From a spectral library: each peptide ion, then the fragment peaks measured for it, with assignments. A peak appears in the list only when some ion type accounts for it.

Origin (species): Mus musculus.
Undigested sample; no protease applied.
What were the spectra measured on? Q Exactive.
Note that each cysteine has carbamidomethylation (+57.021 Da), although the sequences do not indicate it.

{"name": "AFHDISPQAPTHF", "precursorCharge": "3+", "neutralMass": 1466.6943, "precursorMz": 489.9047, "peaks": {"101.071": [15.2, "immonium Q"],"110.071": [95.1, "immonium H"],"120.081": [50.2, "immonium F"],"141.102": [5.8, "AP-CO internal"],"166.086": [14.1, "y1"],"169.097": [4.8, "AP internal"],"171.113": [4.7, "PT-CO internal"],"173.128": [15.5, "IS-CO internal"],"185.092": [6.6, "SP internal"],"191.117": [8.8, "a2"],"199.108": [4.6, "PT internal"],"201.123": [12.0, "IS internal"],"226.118": [44.2, "PQ internal"],"239.113": [14.3, "TH internal"],"253.093": [30.0, "HD internal"],"285.134": [21.2, "y2-H2O"],"297.156": [6.5, "PQA internal"],"303.144": [74.6, "y2"],"316.148": [3.9, "DIS internal"],"336.164": [15.1, "b6^2+"],"338.158": [11.1, "b3-H2O"],"356.171": [22.9, "b3"],"366.176": [6.8, "HDI internal"],"386.180": [4.6, "y3-H2O"],"400.161": [10.0, "FHD internal"],"404.192": [20.9, "y3"],"407.202": [12.2, "APTH internal"],"453.207": [15.5, "HDIS internal"],"471.198": [54.3, "b4"],"483.234": [8.3, "y4-H2O"],"501.244": [100.0, "y4"],"554.273": [6.3, "y5-H2O"],"556.285": [15.3, "a5"],"572.281": [57.7, "y5"],"584.280": [31.6, "b5"],"632.313": [6.1, "PQAPTH internal"],"643.317": [17.4, "a6"],"653.302": [49.9, "b6-H2O"],"671.313": [84.2, "b6"],"682.322": [5.8, "y6-H2O"],"683.312": [28.1, "y6-NH3"],"768.362": [31.9, "b7"],"780.366": [21.2, "y7-NH3"],"797.389": [30.7, "y7"],"896.426": [13.8, "b8"]}}
Assignment confidence: near certain

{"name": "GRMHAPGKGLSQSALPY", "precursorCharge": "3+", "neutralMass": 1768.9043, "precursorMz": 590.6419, "peaks": {"104.053": [1.9, "immonium M"],"110.071": [4.9, "immonium H"],"136.075": [5.2, "immonium Y"],"159.075": [1.4, "SA internal"],"171.112": [1.7, "GL internal"],"173.128": [2.1, "LS-CO internal"],"182.081": [2.6, "y1"],"183.149": [1.8, "LP-CO internal"],"197.103": [1.6, "b2-NH3"],"201.123": [2.3, "LS internal"],"211.143": [1.5, "LP internal"],"216.097": [3.7, "SQ internal"],"279.133": [100.0, "y2"],"317.175": [3.5, "a3"],"345.169": [1.8, "b3"],"392.215": [2.3, "y3"],"454.234": [3.6, "a4"],"482.227": [14.7, "b4"],"525.271": [13.7, "a5"],"536.234": [1.5, "b5-NH3"],"553.265": [42.8, "b5"],"650.322": [2.3, "b6"],"654.334": [2.8, "b13^2+"],"707.338": [3.4, "b7"],"835.436": [3.4, "b8"],"892.457": [1.3, "b9"],"1005.539": [7.8, "b10"],"1092.569": [3.0, "b11"],"1220.635": [4.9, "b12"],"1350.697": [9.0, "a14"],"1360.682": [12.8, "b14-H2O"],"1378.696": [27.7, "b14"],"1463.787": [19.5, "a15"],"1473.767": [10.6, "b15-H2O"],"1491.780": [32.4, "b15"]}}
Assignment confidence: near certain

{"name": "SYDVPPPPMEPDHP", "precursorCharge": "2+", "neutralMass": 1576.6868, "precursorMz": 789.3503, "peaks": {"102.055": [3.4, "immonium E"],"104.053": [3.6, "immonium M"],"110.071": [12.2, "immonium H"],"116.071": [8.7, "y1"],"136.075": [8.6, "immonium Y"],"185.091": [3.9, "PD-CO internal"],"195.112": [5.4, "PP internal"],"197.128": [4.5, "VP internal"],"199.107": [4.4, "EP-CO internal"],"213.086": [3.2, "PD internal"],"223.107": [14.2, "a2"],"227.102": [7.0, "EP internal"],"251.102": [13.4, "b2"],"279.099": [2.7, "YD internal"],"366.128": [52.3, "b3"],"402.670": [3.2, "y7-H2O^2+"],"437.200": [6.0, "a4"],"465.202": [6.1, "b4"],"552.246": [3.5, "PPPME internal"],"649.298": [4.7, "PPPPME internal"],"667.271": [7.1, "PPMEPD internal"],"804.331": [8.4, "y7-H2O"],"822.338": [13.2, "y7"],"901.380": [12.5, "y8-H2O"],"919.393": [44.9, "y8"],"998.432": [24.5, "y9-H2O"],"1016.445": [43.5, "y9"],"1095.507": [8.1, "y10-H2O"],"1113.501": [100.0, "b10"]}}
Assignment confidence: near certain

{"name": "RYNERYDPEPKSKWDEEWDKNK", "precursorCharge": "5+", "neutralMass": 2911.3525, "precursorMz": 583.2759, "peaks": {"102.055": [4.5, "immonium E"],"129.102": [25.2, "y1-H2O"],"136.075": [7.2, "immonium Y"],"147.113": [3.0, "y1"],"159.091": [9.4, "immonium W"],"199.107": [5.8, "PE-CO internal"],"226.155": [3.6, "PK internal"],"227.102": [6.1, "PE internal"],"244.129": [2.2, "y2-NH3"],"261.155": [3.4, "y2"],"389.250": [2.4, "y3"],"504.276": [3.3, "y4"],"690.357": [6.5, "y5"],"719.358": [1.9, "b5"],"796.885": [1.3, "y12^2+"],"801.387": [1.6, "y6-H2O"],"819.396": [2.9, "y6"],"925.455": [5.7, "b14^2+"],"930.435": [2.3, "y7-H2O"],"948.436": [1.1, "y7"],"980.427": [4.9, "b7-NH3"],"997.447": [100.0, "b7"],"1094.498": [6.6, "b8"],"1195.543": [6.8, "a9"],"1223.540": [27.2, "b9"],"1448.679": [2.3, "b11"],"1464.666": [5.4, "y11"],"1671.802": [8.3, "y13-H2O"],"1689.820": [31.7, "y13"],"1897.901": [3.2, "y15-H2O"],"1915.913": [21.9, "y15"],"2223.009": [4.4, "b17"],"2912.337": [32.8, "parent"]}}
Assignment confidence: near certain